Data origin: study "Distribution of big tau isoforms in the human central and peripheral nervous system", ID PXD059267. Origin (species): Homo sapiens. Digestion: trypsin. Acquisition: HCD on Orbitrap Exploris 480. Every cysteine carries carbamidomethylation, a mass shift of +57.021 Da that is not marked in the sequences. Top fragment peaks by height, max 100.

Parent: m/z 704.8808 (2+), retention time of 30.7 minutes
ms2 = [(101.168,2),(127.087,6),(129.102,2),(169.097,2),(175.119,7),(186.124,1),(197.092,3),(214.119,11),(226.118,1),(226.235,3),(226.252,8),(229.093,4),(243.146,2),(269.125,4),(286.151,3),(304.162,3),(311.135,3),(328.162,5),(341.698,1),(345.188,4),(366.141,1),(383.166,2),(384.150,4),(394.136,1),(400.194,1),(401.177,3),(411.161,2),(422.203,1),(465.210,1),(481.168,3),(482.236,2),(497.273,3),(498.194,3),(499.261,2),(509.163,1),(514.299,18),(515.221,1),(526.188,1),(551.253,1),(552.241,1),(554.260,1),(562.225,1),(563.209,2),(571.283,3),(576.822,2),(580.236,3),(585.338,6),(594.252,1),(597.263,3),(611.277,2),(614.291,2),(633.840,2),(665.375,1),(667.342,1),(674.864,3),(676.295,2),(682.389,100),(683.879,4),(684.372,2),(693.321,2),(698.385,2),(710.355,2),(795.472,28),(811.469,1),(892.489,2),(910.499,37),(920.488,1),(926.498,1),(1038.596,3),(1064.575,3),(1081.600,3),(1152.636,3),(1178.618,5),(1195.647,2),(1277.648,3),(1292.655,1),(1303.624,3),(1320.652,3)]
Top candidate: VNNK(carb)DLPAPIER
Reliability: probable, 90%
Chemical formula: C60H101N19O20 | Calculated monoisotopic mass: 1407.7470 Da | Error: +0.0 ppm | Intensity explained: 71%
Peak annotations:
169.10,int. PA
175.12,y1
186.12,a2
197.09,b2-NH3
214.12,b2
229.09,int. NN
286.15,y2-H2O
304.16,y2
311.14,b3-NH3
328.16,b3
341.70,y6^2+
400.19,int. NNK(carb)
401.18,int. NK(carb)D
482.24,b4-NH3
497.27,y4-NH3
499.26,b4
514.30,y4
515.22,int. NNK(carb)D
585.34,y5
597.26,b5-NH3
614.29,b5
682.39,y6
795.47,y7
892.49,y8-H2O
910.50,y8
1064.58,y9-NH3
1081.60,y9
1178.62,y10-NH3
1195.65,y10
1292.66,y11-NH3